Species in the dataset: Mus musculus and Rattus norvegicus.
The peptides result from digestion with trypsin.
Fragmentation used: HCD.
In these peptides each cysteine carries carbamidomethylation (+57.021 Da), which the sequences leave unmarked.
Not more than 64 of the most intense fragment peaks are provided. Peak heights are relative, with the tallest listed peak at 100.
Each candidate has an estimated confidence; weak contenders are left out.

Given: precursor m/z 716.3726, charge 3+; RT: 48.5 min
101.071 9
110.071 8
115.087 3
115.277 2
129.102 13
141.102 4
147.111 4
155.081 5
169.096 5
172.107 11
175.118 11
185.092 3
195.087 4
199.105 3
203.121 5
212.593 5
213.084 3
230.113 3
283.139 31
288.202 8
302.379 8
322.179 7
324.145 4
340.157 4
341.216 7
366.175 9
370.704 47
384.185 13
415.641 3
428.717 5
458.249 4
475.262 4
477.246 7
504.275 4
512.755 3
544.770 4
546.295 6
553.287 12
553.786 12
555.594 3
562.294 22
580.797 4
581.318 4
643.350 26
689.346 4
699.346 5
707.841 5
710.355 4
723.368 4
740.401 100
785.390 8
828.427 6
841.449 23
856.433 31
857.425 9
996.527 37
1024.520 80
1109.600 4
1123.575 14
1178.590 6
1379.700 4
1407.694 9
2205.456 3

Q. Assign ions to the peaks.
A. 101.071: Imm-Q, 141.102: int. AP-CO, 155.081: int. PG, 169.096: int. AP, 175.118: y1, 199.105: int. PT, 203.121: a2, 230.113: int. QT, 283.139: int. PGQ, 322.179: y7++, 370.704: y8++, 384.185: int. PGQT, 428.717: b8++, 458.249: b4, 475.262: y5, 477.246: b9++, 512.755: b10++, 546.295: y6, 553.287: y12-H2O++, 553.786: y12-NH3++, 562.294: y12++, 580.797: b12-H2O++, 643.350: y7, 710.355: precursor-H2O+++, 723.368: y8-NH3, 740.401: y8, 785.390: b7, 828.427: b17-NH3++, 841.449: y9, 856.433: b8, 857.425: b8 isotope, 996.527: a10, 1024.520: b10, 1123.575: y12, 1178.590: b12, 1379.700: a14, 1407.694: b14

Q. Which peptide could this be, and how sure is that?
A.
1. MVARPTEAPAPGQTPPAAAASR - confident

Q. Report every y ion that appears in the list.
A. y1, y5, y6, y7, y8, y9 and y12.